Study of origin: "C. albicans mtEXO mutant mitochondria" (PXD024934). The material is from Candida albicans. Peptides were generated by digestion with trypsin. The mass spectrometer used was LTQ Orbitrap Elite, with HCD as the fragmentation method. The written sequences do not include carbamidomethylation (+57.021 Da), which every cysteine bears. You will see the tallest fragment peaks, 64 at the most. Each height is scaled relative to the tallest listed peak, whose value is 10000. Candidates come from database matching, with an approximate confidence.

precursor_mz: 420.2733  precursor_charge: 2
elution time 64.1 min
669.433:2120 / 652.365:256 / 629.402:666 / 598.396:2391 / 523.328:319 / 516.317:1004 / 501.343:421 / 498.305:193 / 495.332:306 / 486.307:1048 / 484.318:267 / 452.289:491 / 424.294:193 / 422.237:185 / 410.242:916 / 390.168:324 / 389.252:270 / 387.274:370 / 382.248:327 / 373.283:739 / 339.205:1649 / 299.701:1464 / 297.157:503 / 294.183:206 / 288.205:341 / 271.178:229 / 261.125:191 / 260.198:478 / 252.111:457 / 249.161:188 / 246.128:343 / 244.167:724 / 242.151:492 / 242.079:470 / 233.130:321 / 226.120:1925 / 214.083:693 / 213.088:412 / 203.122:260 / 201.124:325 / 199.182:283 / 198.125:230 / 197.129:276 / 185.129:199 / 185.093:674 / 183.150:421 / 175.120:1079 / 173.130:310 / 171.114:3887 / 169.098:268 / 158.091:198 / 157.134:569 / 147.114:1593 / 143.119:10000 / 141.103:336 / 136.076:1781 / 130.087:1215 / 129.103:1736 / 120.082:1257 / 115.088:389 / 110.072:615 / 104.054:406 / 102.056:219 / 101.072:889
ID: GIAPQLLK (secure)
Modifications: none | Formula: C39H70N10O10 | Monoisotopic mass: 838.5276 Da | Intensity explained: 65% | Cleavages seen: 6 of 7 | From protein: Mitochondrial thiamine pyrophosphate carrier 1 (ANT1, Q5AAQ7) | Position in protein: 304-311 | Measured neutral mass: 838.532 Da
Peak labels: 147.11: y1, 260.20: y2, 373.28: y3, 501.34: y4, 598.40: y5, 299.70: y5^2, 669.43: y6, 171.11: b2, 242.15: b3, 339.21: b4, 129.10: y1-H2O, 130.09: y1-NH3, 484.32: y4-NH3, 143.12: a2, 141.10: int. AP-CO, 157.13: int. IA-CO, 169.10: int. AP, 185.13: int. IA, 198.13: int. PQ-CO, 226.12: int. PQ, 297.16: int. APQ, 410.24: int. IAPQ, 452.29: int. PQLL, 101.07: imm Q